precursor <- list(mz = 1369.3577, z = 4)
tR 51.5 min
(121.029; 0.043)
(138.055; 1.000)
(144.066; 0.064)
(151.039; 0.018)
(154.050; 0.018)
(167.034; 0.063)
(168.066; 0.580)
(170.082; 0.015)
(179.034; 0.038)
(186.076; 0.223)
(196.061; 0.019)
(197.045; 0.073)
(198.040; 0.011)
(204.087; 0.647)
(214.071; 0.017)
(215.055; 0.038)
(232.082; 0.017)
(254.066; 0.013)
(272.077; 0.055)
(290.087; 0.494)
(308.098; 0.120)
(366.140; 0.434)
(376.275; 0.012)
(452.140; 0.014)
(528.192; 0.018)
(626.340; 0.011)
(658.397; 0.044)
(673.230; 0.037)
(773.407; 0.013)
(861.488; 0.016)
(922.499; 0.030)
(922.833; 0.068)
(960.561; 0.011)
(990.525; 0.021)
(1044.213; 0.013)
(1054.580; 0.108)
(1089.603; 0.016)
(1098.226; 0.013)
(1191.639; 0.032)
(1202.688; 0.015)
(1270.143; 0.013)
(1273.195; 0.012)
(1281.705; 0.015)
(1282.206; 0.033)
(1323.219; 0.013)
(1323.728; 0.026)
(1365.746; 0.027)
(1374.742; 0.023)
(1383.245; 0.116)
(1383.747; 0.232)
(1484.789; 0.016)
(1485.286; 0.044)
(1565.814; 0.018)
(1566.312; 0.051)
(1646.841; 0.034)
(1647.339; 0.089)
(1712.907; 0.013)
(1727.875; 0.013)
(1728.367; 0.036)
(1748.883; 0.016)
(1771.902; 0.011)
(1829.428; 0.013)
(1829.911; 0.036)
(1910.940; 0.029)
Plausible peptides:
#1 (tmt)-LSLDSNNLTALHPALFHNLSR with an N-glycan of about 2910 Da, composition not settled, taking the precursor as the M+2 isotope peak: 90%
Measured neutral mass: 5473.402 Da
Assignments:
(121.029; 0.043) n/a
(138.055; 1.000) HexNAc fragment oxonium
(144.066; 0.064) HexNAc fragment oxonium
(151.039; 0.018) n/a
(154.050; 0.018) n/a
(167.034; 0.063) n/a
(168.066; 0.580) HexNAc-2H2O oxonium
(170.082; 0.015) n/a
(179.034; 0.038) n/a
(186.076; 0.223) HexNAc-H2O oxonium
(196.061; 0.019) n/a
(197.045; 0.073) n/a
(198.040; 0.011) n/a
(204.087; 0.647) HexNAc oxonium
(214.071; 0.017) n/a
(215.055; 0.038) n/a
(232.082; 0.017) n/a
(254.066; 0.013) n/a
(272.077; 0.055) n/a
(290.087; 0.494) NeuGc-H2O oxonium
(308.098; 0.120) NeuGc oxonium
(366.140; 0.434) HexHexNAc oxonium
(376.275; 0.012) n/a
(452.140; 0.014) n/a
(528.192; 0.018) Hex2HexNAc oxonium
(626.340; 0.011) y5
(658.397; 0.044) b4
(673.230; 0.037) n/a
(773.407; 0.013) y6
(861.488; 0.016) n/a
(922.499; 0.030) Y1(3+)
(922.833; 0.068) Y1(3+) 13C
(960.561; 0.011) n/a
(990.525; 0.021) n/a
(1044.213; 0.013) Y3(3+)
(1054.580; 0.108) y9
(1089.603; 0.016) n/a
(1098.226; 0.013) Y4(3+)
(1191.639; 0.032) y10
(1202.688; 0.015) n/a
(1270.143; 0.013) n/a
(1273.195; 0.012) n/a
(1281.705; 0.015) Y0(2+)
(1282.206; 0.033) Y0(2+) 13C
(1323.219; 0.013) n/a
(1323.728; 0.026) n/a
(1365.746; 0.027) n/a
(1374.742; 0.023) n/a
(1383.245; 0.116) Y1(2+)
(1383.747; 0.232) Y1(2+) 13C
(1484.789; 0.016) Y2(2+)
(1485.286; 0.044) Y2(2+) 13C
(1565.814; 0.018) Y3(2+)
(1566.312; 0.051) Y3(2+) 13C
(1646.841; 0.034) Y4(2+)
(1647.339; 0.089) Y4(2+) 13C
(1712.907; 0.013) n/a
(1727.875; 0.013) Y5(2+)
(1728.367; 0.036) Y5(2+) 13C
(1748.883; 0.016) n/a
(1771.902; 0.011) n/a
(1829.428; 0.013) n/a
(1829.911; 0.036) n/a
(1910.940; 0.029) n/a

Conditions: Sampled organism(s): Mus musculus. Recorded for this sample: strain: NOD; fraction: HiRIEF fraction 01. Proteins were cut into peptides with trypsin. Instrument: Q Exactive HF; fragmentation: HCD.